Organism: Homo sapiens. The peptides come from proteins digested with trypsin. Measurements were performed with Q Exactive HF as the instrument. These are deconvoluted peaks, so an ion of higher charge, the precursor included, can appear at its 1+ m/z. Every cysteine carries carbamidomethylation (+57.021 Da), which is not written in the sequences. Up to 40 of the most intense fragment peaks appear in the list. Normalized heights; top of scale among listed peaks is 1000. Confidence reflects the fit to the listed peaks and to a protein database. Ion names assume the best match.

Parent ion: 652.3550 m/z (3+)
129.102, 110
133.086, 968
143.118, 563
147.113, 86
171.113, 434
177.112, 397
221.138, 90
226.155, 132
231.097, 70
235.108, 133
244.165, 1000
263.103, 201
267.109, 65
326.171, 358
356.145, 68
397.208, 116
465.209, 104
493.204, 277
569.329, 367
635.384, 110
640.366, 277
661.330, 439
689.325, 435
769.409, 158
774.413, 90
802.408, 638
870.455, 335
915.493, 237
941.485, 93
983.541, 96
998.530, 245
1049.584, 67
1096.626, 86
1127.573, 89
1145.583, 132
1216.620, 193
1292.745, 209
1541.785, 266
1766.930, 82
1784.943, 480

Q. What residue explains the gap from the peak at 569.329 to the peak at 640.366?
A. Gap 71.037: alanine (A), residue mass 71.037.

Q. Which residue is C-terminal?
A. Lysine, i.e. K.

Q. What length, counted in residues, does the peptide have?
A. 18 residues.

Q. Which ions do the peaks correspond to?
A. y2 = 244.165 | a2 = 143.118 | y16 = 1784.943 | int PEEHPV = 689.325 | b2 = 171.113 | y5 = 569.329 | int PLN[Deamidated] = 326.171 | y8 = 870.455 | int PEEH = 493.204 | y6 = 640.366 | y12 = 1292.745 | y7 = 769.409 | y2-H2O = 226.155 | b4 = 397.208 | y1-H2O = 129.102 | y9 = 983.541 | y1 = 147.113 | y10 = 1096.626 | y16-H2O = 1766.930 | int TE = 231.097 | int PEE = 356.145 | int EH = 267.109

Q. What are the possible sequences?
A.
- VAPEEHPVLLTEAPLN[Deamidated]PK (95%)

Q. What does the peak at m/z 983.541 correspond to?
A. At m/z 983.541 the ion is y9, which denotes the last 9 residues (LTEAPLNPK), charge 1+.

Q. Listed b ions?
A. b2 and b4.